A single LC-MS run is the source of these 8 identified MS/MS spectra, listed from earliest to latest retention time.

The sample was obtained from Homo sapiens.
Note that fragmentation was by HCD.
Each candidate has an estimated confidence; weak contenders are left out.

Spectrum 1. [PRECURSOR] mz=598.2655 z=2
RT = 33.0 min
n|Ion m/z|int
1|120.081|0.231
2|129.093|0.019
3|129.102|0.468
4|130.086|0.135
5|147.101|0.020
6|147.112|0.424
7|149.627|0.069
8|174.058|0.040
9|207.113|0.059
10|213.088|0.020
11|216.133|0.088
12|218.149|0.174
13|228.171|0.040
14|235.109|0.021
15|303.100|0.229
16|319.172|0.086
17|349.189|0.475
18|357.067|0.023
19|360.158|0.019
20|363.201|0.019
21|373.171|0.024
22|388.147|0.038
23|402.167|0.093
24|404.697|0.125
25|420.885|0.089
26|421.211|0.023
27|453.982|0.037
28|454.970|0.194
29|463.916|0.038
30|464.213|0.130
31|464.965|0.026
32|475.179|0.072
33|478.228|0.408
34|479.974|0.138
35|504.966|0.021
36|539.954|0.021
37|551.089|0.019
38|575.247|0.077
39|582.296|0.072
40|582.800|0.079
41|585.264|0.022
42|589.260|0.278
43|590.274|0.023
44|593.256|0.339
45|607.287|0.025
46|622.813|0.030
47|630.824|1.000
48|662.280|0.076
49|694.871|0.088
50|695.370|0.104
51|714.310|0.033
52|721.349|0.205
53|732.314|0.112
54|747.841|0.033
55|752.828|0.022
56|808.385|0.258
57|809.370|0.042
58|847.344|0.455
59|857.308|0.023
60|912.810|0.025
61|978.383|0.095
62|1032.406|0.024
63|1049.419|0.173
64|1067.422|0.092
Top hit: (-17.03)-QEFSKEDMAK
ID confidence: near certain, 99%
Alternatives: none
Error: -5.2 ppm; Explained intensity: 62%; Protein: 4'-phosphopantetheine phosphatase (PANK4, Q9NVE7); Species: Homo sapiens; Precursor neutral mass: 1194.516 Da
Peak annotations: {"120.081": "F immonium", "129.102": "y1-H2O", "130.086": "y1-NH3", "147.112": "y1", "213.088": "a2", "216.133": "int. SK", "218.149": "y2", "349.189": "y3", "360.158": "a3", "363.201": "int. FSK", "373.171": "int. KED", "388.147": "b3", "404.697": "y7²⁺", "464.213": "y4", "475.179": "b4", "478.228": "y8²⁺", "575.247": "y5-H2O", "585.264": "b5-H2O", "589.260": "prec-H2O²⁺", "593.256": "y5", "714.310": "b6-H2O", "721.349": "y6", "732.314": "b6", "808.385": "y7", "847.344": "b7", "978.383": "b8", "1049.419": "b9"}

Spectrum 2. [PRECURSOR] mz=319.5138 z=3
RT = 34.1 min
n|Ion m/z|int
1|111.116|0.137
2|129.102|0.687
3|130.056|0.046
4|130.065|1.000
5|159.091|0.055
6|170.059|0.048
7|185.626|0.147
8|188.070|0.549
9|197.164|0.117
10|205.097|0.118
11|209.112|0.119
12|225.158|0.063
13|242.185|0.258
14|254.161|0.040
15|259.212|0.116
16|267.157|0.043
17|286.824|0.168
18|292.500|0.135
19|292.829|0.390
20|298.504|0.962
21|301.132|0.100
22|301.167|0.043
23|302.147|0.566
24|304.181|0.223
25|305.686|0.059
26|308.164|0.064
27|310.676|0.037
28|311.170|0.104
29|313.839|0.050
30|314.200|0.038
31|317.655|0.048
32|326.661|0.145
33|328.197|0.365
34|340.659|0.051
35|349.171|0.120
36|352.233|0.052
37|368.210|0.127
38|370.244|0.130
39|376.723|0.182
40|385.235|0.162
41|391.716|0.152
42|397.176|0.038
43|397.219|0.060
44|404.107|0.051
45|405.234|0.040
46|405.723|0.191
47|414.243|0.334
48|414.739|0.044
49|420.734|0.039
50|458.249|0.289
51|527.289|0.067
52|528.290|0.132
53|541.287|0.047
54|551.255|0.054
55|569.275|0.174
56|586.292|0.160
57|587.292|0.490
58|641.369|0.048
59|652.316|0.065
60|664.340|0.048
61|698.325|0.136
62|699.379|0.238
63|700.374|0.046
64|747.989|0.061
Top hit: KLQERPW
ID confidence: near certain, 98%
Alternatives: none
Error: -4.6 ppm; Explained intensity: 30%; Protein: 4'-phosphopantetheine phosphatase (PANK4, Q9NVE7); Species: Homo sapiens; Precursor neutral mass: 955.520 Da
Peak annotations: {"159.091": "W immonium", "185.626": "b3²⁺", "205.097": "y1", "225.158": "b2-NH3", "242.185": "b2", "302.147": "y2", "313.839": "prec-NH3³⁺", "328.197": "b5²⁺", "349.171": "y5-H2O²⁺", "352.233": "b3-H2O", "368.210": "b6-NH3²⁺", "370.244": "b3", "376.723": "b6²⁺", "458.249": "y3", "527.289": "int. LQER", "587.292": "y4", "698.325": "y5-NH3"}

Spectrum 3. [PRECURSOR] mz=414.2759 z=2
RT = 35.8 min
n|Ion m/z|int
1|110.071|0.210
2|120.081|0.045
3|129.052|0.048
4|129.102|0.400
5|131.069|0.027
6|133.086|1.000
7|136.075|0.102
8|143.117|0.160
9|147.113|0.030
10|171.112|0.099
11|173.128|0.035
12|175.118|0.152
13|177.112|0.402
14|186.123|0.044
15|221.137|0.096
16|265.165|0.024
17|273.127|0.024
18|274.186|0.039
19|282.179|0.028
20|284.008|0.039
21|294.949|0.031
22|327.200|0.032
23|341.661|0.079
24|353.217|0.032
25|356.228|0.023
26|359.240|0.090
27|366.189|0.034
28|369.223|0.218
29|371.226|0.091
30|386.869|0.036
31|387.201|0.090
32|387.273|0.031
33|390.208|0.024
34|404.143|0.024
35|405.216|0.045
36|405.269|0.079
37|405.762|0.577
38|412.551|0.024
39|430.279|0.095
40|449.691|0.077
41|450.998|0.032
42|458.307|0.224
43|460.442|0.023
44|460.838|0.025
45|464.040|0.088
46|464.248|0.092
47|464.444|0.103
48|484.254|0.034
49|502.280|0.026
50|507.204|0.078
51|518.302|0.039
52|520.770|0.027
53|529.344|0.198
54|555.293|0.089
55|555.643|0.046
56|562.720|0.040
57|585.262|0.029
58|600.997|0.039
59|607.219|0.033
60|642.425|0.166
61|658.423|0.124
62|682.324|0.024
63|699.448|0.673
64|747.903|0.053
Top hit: KGLAALVR
ID confidence: near certain, 99%
Alternatives: none
Error: -2.0 ppm; Explained intensity: 38%; Protein: 4'-phosphopantetheine phosphatase (PANK4, Q9NVE7); Species: Homo sapiens; Precursor neutral mass: 826.537 Da
Peak annotations: {"175.118": "y1", "177.112": "b4-NH3²⁺", "186.123": "b2", "274.186": "y2", "282.179": "b3-NH3", "353.217": "b4-NH3", "387.273": "y3", "405.269": "prec-H2O²⁺", "405.762": "prec-NH3²⁺", "458.307": "y4", "529.344": "y5", "642.425": "y6", "699.448": "y7"}

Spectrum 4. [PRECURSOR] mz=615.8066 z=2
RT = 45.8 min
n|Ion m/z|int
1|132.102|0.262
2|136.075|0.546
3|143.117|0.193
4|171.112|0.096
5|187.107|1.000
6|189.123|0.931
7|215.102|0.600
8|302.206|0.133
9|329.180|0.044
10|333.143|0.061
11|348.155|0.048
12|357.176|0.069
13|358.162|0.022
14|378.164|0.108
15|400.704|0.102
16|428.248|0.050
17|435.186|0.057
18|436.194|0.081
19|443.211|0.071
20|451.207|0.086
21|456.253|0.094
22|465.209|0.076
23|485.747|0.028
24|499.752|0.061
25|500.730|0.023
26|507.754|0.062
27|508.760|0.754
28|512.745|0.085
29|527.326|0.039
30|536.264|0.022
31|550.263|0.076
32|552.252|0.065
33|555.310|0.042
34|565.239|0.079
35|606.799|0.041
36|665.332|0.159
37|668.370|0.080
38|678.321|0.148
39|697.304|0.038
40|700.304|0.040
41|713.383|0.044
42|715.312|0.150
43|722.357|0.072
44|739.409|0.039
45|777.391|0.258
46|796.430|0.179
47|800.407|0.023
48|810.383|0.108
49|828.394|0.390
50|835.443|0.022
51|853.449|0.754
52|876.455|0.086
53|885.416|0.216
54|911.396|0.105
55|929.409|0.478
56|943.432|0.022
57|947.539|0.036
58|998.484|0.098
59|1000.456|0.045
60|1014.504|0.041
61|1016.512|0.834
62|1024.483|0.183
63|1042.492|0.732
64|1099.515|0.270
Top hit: DVYGGAHQTLGL
ID confidence: near certain, 99%
Alternatives: none
Error: -4.4 ppm; Explained intensity: 73%; Protein: 4'-phosphopantetheine phosphatase (PANK4, Q9NVE7); Species: Homo sapiens; Precursor neutral mass: 1229.599 Da
Peak annotations: {"132.102": "y1", "136.075": "Y immonium", "171.112": "y2-H2O", "187.107": "a2", "189.123": "y2", "215.102": "b2", "302.206": "y3", "378.164": "b3", "435.186": "b4", "465.209": "b9²⁺", "499.752": "y10-H2O²⁺", "508.760": "y10²⁺", "512.745": "b10-H2O²⁺", "550.263": "b11²⁺", "606.799": "prec-H2O²⁺", "668.370": "y6", "700.304": "b7", "739.409": "y7", "796.430": "y8", "835.443": "y9-H2O", "853.449": "y9", "911.396": "b9-H2O", "929.409": "b9", "1014.504": "a10", "1016.512": "y10", "1024.483": "b10-H2O", "1042.492": "b10", "1099.515": "b11"}

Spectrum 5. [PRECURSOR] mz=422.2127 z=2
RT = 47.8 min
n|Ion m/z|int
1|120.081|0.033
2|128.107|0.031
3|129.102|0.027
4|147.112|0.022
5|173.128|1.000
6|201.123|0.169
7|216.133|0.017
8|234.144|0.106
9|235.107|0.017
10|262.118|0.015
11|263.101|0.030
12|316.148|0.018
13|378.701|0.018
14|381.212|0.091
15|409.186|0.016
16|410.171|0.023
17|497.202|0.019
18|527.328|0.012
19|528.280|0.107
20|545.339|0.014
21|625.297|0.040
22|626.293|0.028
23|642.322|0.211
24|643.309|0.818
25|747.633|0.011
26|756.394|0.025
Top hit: SIN(+0.98)FFSK
ID confidence: near certain, 99%
Alternatives: none
Error: -7.8 ppm; Explained intensity: 88%; Protein: 4'-phosphopantetheine phosphatase (PANK4, Q9NVE7); Species: Homo sapiens; Precursor neutral mass: 842.411 Da
Peak annotations: {"120.081": "F immonium", "129.102": "y1-H2O", "147.112": "y1", "173.128": "a2", "201.123": "b2", "216.133": "y2-H2O", "234.144": "y2", "235.107": "int. FS", "263.101": "int. N(+0.98)F", "316.148": "b3", "378.701": "y6²⁺", "381.212": "y3", "410.171": "int. N(+0.98)FF", "497.202": "int. N(+0.98)FFS", "528.280": "y4", "625.297": "y5-H2O", "643.309": "y5", "756.394": "y6"}

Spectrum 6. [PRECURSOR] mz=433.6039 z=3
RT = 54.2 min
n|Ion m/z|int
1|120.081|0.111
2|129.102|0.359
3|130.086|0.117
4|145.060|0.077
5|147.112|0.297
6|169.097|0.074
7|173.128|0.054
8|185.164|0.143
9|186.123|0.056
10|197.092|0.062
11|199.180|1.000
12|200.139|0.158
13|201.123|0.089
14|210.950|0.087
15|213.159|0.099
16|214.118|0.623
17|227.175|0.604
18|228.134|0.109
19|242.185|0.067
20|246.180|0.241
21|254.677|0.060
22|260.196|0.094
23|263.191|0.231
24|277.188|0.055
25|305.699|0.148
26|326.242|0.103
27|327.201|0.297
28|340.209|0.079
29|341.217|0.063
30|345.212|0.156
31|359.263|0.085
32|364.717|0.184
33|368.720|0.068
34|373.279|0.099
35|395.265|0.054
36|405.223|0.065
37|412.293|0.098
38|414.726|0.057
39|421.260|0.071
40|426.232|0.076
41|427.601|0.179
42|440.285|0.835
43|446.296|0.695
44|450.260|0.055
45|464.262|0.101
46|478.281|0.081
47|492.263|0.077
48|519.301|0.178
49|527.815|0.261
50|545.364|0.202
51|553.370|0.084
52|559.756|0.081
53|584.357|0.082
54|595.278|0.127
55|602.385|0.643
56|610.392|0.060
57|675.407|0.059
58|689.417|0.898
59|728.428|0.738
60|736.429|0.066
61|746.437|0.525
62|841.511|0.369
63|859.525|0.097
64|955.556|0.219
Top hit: LLVNIGSGVSIVK
ID confidence: near certain, 99%
Alternatives: none
Error: -5.4 ppm; Explained intensity: 83%; Protein: 4'-phosphopantetheine phosphatase (PANK4, Q9NVE7); Species: Homo sapiens; Precursor neutral mass: 1297.790 Da
Peak annotations: {"129.102": "y1-H2O", "130.086": "y1-NH3", "145.060": "int. GS", "147.112": "y1", "173.128": "int. SI-CO", "185.164": "int. LV-CO", "186.123": "int. VN-CO", "199.180": "a2", "200.139": "int. NI-CO", "201.123": "int. SI", "213.159": "int. LV", "214.118": "int. VN", "227.175": "b2", "228.134": "int. NI", "246.180": "y2", "326.242": "b3", "327.201": "int. LVN", "345.212": "y7²⁺", "359.263": "y3", "364.717": "y8-H2O²⁺", "412.293": "a4", "421.260": "y9-H2O²⁺", "427.601": "prec-H2O³⁺", "440.285": "b4", "446.296": "y4", "478.281": "y10-H2O²⁺", "527.815": "y11-H2O²⁺", "545.364": "y5", "553.370": "b5", "584.357": "y12-H2O²⁺", "602.385": "y6", "610.392": "b6", "689.417": "y7", "728.428": "y8-H2O", "736.429": "b8-H2O", "746.437": "y8", "841.511": "y9-H2O", "859.525": "y9", "955.556": "y10-H2O"}

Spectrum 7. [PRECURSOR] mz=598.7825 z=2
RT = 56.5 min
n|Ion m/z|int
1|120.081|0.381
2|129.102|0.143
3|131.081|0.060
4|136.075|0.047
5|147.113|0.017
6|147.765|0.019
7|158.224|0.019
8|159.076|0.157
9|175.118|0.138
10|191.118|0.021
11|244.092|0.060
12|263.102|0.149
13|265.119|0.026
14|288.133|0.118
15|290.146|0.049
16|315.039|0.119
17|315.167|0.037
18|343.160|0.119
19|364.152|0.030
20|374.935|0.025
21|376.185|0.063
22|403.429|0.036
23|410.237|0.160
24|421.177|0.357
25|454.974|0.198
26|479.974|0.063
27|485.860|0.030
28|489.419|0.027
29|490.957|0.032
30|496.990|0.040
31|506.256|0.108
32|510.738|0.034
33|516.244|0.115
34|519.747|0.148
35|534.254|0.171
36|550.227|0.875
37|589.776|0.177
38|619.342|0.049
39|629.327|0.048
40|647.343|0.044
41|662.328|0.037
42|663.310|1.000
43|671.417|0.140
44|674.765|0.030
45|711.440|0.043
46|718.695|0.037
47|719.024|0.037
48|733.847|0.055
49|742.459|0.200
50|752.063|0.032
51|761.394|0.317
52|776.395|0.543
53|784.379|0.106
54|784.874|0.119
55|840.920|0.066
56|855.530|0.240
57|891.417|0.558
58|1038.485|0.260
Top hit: GTFDLLEMDR
ID confidence: near certain, 99%
Alternatives: none
Error: -3.2 ppm; Explained intensity: 61%; Protein: 4'-phosphopantetheine phosphatase (PANK4, Q9NVE7); Species: Homo sapiens; Precursor neutral mass: 1195.550 Da
Peak annotations: {"120.081": "F immonium", "131.081": "a2", "159.076": "b2", "175.118": "y1", "263.102": "int. FD", "288.133": "b3-H2O", "290.146": "y2", "376.185": "int. FDL", "421.177": "b4", "506.256": "a5", "510.738": "y8-H2O²⁺", "516.244": "b5-H2O", "519.747": "y8²⁺", "534.254": "b5", "550.227": "y4", "589.776": "prec-H2O²⁺", "619.342": "a6", "629.327": "b6-H2O", "647.343": "b6", "663.310": "y5", "891.417": "y7", "1038.485": "y8"}

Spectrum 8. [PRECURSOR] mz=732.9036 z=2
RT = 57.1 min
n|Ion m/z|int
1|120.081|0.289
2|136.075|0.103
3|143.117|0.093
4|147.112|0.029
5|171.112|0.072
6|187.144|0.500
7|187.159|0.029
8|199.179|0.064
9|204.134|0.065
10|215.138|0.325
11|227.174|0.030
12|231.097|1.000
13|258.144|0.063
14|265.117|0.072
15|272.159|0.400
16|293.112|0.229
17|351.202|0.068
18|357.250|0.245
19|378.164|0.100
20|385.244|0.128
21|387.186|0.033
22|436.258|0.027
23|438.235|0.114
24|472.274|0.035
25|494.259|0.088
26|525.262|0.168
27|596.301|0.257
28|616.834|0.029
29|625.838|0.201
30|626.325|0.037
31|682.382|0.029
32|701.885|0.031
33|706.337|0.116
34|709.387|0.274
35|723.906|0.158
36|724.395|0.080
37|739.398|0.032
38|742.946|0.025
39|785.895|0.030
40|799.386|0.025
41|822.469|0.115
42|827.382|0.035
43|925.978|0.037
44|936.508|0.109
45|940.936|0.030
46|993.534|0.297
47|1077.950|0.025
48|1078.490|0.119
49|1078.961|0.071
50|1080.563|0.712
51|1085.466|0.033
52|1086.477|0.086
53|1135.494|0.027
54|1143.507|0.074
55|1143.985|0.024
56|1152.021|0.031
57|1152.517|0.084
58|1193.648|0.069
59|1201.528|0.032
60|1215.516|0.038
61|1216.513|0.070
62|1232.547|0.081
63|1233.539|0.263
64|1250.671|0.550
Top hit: TLGLSGNLIASSFGK
ID confidence: near certain, 99%
Alternatives: none
Error: -3.9 ppm; Explained intensity: 64%; Protein: 4'-phosphopantetheine phosphatase (PANK4, Q9NVE7); Species: Homo sapiens; Precursor neutral mass: 1463.793 Da
Peak annotations: {"120.081": "F immonium", "143.117": "int. LG-CO", "147.112": "y1", "171.112": "int. LG", "187.144": "a2", "199.179": "int. LI-CO", "204.134": "y2", "215.138": "b2", "227.174": "int. LI", "258.144": "int. GLS", "272.159": "b3", "351.202": "y3", "357.250": "a4", "385.244": "b4", "438.235": "y4", "472.274": "b5", "525.262": "y5", "596.301": "y6", "616.834": "y13-H2O²⁺", "625.838": "y13²⁺", "682.382": "y14²⁺", "709.387": "y7", "723.906": "prec-H2O²⁺", "724.395": "prec-NH3²⁺", "739.398": "b8-NH3", "822.469": "y8", "936.508": "y9", "993.534": "y10", "1080.563": "y11", "1193.648": "y12", "1250.671": "y13"}